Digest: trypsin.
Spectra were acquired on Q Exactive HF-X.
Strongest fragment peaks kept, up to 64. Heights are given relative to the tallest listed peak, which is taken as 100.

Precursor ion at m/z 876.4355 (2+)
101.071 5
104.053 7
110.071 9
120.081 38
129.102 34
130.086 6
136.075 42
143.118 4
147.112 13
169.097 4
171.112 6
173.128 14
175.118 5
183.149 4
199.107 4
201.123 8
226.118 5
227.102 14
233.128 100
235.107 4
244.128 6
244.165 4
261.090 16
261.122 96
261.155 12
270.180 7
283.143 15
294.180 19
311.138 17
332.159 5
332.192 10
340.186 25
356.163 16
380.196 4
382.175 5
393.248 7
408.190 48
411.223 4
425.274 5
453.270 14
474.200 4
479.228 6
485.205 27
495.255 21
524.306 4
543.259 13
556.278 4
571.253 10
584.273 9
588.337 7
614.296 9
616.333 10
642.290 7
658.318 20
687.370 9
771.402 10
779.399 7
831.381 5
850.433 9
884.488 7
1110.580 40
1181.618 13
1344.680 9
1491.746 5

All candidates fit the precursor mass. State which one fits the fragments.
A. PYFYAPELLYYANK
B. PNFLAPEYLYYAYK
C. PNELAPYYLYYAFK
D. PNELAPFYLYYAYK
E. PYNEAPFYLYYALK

PYFYAPELLYYANK, candidate A. Matched b and y fragment ions: 14 for A, 1 for B, 3 for C, 2 for D and 3 for E.

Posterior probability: 99%
Assigned peaks:
120.08: F immonium
129.10: y1-H2O
130.09: y1-NH3
136.08: Y immonium
147.11: y1
169.10: int(AP)
199.11: int(PE-CO)
227.10: int(PE)
233.13: a2
235.11: int(YA)
244.13: y2-NH3
261.12: b2
261.16: y2
283.14: int(YF-CO)
311.14: int(YF)
332.16: int(YAP)
332.19: y3
340.19: int(PEL)
380.20: a3
382.18: int(FYA)
408.19: b3
411.22: int(APEL)
453.27: int(PELL)
474.20: int(YFY)
479.23: int(FYAP)
495.26: y4
543.26: a4
571.25: b4
614.30: a5
616.33: int(PELLY)
642.29: b5
658.32: y5
771.40: y6
779.40: int(PELLYY)
884.49: y7
1110.58: y9
1181.62: y10
1344.68: y11